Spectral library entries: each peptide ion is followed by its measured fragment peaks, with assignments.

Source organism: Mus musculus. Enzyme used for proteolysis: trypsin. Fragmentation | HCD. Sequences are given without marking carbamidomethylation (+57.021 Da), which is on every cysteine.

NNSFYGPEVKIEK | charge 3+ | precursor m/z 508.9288
102.06 6 imm. E
104.05 6
119.05 5
120.08 55 imm. F
124.04 4
127.09 17 int. GP-CO
129.10 79 y1-H2O
130.09 22 y1-NH3
136.08 100 imm. Y
142.06 8
147.11 30 y1
155.08 14 int. GP
167.05 14
170.06 5
184.07 30
195.04 19
199.11 9 int. PE-CO
201.10 5 a2
207.11 39 int. SF-CO
212.07 31 b2-NH3
221.09 5 int. YG
227.10 18 int. PE
228.17 8 int. VK
229.09 22 b2
235.11 11 int. SF
240.13 6
254.08 4
258.15 16 y2-H2O
264.06 7
276.16 11 y2
281.09 9
282.07 12
283.14 18
284.12 18 int. GPE
298.11 8 b3-H2O
299.10 8 b3-NH3
326.17 11 int. PEV
331.14 6
355.20 8
359.13 9
371.23 4 y3-H2O
383.14 4
383.19 11 int. GPEV
389.24 16 y3
400.16 4
401.14 8
412.75 5 y7-H2O++
421.75 29 y7++
427.26 15
450.26 27 y8++
454.27 5 int. PEVK
470.30 5 int. EVKI
517.33 18 y4
531.80 10 y9++
549.34 4
567.35 5 int. PEVKI
616.40 16 y5
624.37 10
727.43 5 y6-H2O
745.45 13 y6
753.41 8
842.50 13 y7
899.52 26 y8
1062.58 7 y9
Certainty: firm, 99%

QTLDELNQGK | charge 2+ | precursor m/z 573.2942
101.07 18 a1
102.06 14 imm. E
110.07 22
120.08 9
129.10 60 y1-H2O
130.09 38 y1-NH3
131.08 24
136.08 22
140.07 31
141.07 9
147.11 51 y1
156.10 9
183.11 61
184.11 32
185.09 28
186.09 22 int. QG
186.12 11 y2-H2O
194.09 13
201.12 100
202.12 10 a2
204.13 41 y2
211.11 13
212.10 33 b2-H2O
213.09 10 b2-NH3
215.14 17 int. TL
228.13 12 int. LN
229.12 35
230.11 14 b2
243.11 12 int. NQ
243.13 9 int. EL
245.08 29 int. DE
246.18 13
280.17 15 y5++
299.17 12
308.16 11
310.18 9
314.18 15 y3-H2O
315.17 42 y3-NH3
325.19 10 b3-H2O
332.19 22 y3
358.16 16 int. LDE
395.19 10
411.20 10
412.18 10
429.21 18 y4-NH3
440.21 21 b4-H2O
441.20 12 b4-NH3
446.24 35 y4
486.80 10
544.35 16
559.32 27 y5
564.29 13 p-H2O++
569.26 20 b5-H2O
625.35 9
645.39 10
670.35 10 y6-H2O
682.34 11 b6-H2O
688.36 20 y6
732.42 13
796.38 9 b7-H2O
803.39 38 y7
846.47 10
916.47 19 y8
917.50 17
Certainty: firm, 99%

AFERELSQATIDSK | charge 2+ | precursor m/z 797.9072
101.07 8 imm. Q
101.11 2 imm. K
106.40 2
110.07 2
120.08 16 imm. F
129.10 51 y1-H2O
130.09 21 y1-NH3
134.23 4
147.11 40 y1
164.66 4
164.67 2
171.11 4
187.14 8 int. TI-CO
191.12 16 a2
198.12 2
199.11 3
215.14 4 int. TI
216.13 21 y2-H2O
219.11 5 b2
229.12 4 int. ID
231.12 2
234.14 100 y2
251.11 2
269.12 2
303.42 2
324.78 2
330.17 3 int. ELS
331.16 9 y3-H2O
345.85 2
348.28 2
349.17 36 y3
359.70 3
436.72 2
462.26 11 y4
472.24 8 b8-H2O++
504.26 9 b4
516.76 4 b9++
548.21 2
558.28 4 b10-H2O++
563.30 3 y5
583.29 2
605.30 4 a5
633.30 4 b5
634.33 2
729.36 3 b6-NH3
746.38 11 b6
788.90 8 p-H2O++
815.40 4 b7-H2O
833.41 13 b7
849.43 4 y8
903.29 2
961.47 19 b8
1004.51 11 a9
1032.51 15 b9
1089.54 4
1105.56 5 a10
1115.55 12 b10-H2O
1124.66 2
1133.55 12 b10
1134.57 3
1218.65 15 a11
1246.64 3 b11
1361.67 36 b12
1448.70 3 b13
Certainty: firm, 99%

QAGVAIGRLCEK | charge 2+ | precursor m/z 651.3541
101.07 26 a1
110.07 20
112.09 7 imm. R-NH3
127.09 7
129.10 78 y1-H2O
130.09 24 y1-NH3
136.08 13
143.08 12
147.11 23 y1
154.10 29
155.08 34
157.10 4 int. GV
172.11 42 a2
182.09 34 b2-H2O
183.08 18 b2-NH3
183.11 8
187.14 31
200.10 41 b2
201.12 11
215.14 9
228.13 11 int. AGV
237.12 8
239.11 23 b3-H2O
240.10 10 b3-NH3
240.13 7
257.12 22 b3
258.14 9 y2-H2O
310.19 30
311.17 61
328.20 8 a4
338.18 17 b4-H2O
339.17 48 b4-NH3
356.19 10 b4
409.22 11 b5-H2O
410.20 19 b5-NH3
436.19 9 y3
473.76 16 y8++
480.30 8
504.63 11
513.30 14
513.63 7
518.64 16
518.97 14
578.30 14 b11++
616.29 7
633.34 7
633.84 7
634.30 13
642.35 33 p-H2O++
642.84 27 p-NH3++
745.37 11 y6-NH3
747.38 17
762.39 56 y6
800.41 8
818.42 21
858.45 8 y7-NH3
875.48 51 y7
929.49 9 y8-NH3
946.51 100 y8
974.51 22
1045.58 15 y9
1085.58 7 y10-NH3
1102.60 62 y10
1173.64 14 y11
Certainty: firm, 99%